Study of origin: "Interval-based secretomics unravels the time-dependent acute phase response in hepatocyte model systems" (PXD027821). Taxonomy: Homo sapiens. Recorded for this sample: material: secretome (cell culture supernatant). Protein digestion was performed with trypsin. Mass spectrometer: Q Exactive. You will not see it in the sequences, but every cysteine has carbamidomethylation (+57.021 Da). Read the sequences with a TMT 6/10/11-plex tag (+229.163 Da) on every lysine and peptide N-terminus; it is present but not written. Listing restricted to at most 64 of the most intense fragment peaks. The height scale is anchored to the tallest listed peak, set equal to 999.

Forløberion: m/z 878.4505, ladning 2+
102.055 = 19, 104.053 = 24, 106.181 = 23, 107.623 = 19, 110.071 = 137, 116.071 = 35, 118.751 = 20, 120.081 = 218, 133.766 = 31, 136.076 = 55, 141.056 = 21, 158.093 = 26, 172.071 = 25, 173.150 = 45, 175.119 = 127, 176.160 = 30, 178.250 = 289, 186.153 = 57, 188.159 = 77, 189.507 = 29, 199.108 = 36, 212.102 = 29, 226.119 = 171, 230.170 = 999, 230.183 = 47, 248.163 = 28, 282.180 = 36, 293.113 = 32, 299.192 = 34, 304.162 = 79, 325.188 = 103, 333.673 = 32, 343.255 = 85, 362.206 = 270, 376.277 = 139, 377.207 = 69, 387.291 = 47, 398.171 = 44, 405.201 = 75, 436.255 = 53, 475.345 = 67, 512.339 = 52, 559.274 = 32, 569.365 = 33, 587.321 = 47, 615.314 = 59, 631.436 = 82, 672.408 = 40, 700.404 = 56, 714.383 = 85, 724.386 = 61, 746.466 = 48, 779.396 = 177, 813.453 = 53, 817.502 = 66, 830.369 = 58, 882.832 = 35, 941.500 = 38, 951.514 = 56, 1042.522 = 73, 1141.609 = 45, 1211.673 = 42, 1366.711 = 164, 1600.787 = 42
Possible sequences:
1) CPQVVISFYEER | almost certain
PTMs: only the fixed ones
Calculated monoisotopic mass: 1754.8864 Da
Intensity explained: 47%
From protein: Chromobox protein homolog 1 (CBX1, P83916)
Protein positions: 156-167
Taxon: Homo sapiens
Precursor neutral mass: 1754.886 Da
Fragment assignments:
m/z 175.119: y1
m/z 304.162: y2
m/z 830.369: y6
m/z 1042.522: y8
m/z 1366.711: y11
m/z 615.314: b3
m/z 714.383: b4
m/z 813.453: b5
m/z 158.093: y1-NH3
m/z 362.206: a1
m/z 587.321: a3
m/z 325.188: int PQV
m/z 398.171: int SFY
m/z 102.055: Imm-E
m/z 120.081: Imm-F
m/z 136.076: Imm-Y
m/z 230.170: intact tag